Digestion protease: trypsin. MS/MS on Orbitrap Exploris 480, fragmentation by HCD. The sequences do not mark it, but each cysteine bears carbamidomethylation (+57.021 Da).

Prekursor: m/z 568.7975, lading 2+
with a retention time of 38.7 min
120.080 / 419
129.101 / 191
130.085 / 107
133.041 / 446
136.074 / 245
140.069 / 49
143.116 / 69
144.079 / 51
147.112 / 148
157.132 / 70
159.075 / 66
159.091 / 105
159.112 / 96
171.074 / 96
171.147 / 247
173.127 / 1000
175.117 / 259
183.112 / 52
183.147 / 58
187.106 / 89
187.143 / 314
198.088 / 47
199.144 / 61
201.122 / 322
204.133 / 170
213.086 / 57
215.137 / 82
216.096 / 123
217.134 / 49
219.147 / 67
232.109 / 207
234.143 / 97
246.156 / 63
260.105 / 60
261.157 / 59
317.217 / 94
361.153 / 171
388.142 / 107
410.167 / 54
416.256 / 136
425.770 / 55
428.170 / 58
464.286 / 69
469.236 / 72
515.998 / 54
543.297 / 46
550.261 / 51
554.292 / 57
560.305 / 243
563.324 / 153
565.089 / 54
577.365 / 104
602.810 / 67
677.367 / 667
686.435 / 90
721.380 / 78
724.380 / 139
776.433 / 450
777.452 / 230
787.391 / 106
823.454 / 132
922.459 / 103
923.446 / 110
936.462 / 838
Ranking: {"SICVNFGLAR": "99%"}
Formula: C49H81N15O14S | Error: -0.3 ppm | Intensity explained: 51% | Bond coverage: 7 of 9 | Observed mass: 1135.580 Da
Identified fragments:
120.080  Imm-F
133.041  Imm-C(cam)
173.127  a_2
175.117  y_1
183.112  b_2-H2O
201.122  b_2
232.109  int. CV-CO
246.156  y_2
260.105  int. CV
361.153  b_3
416.256  y_4
563.324  y_5
677.367  y_6
776.433  y_7
936.462  y_8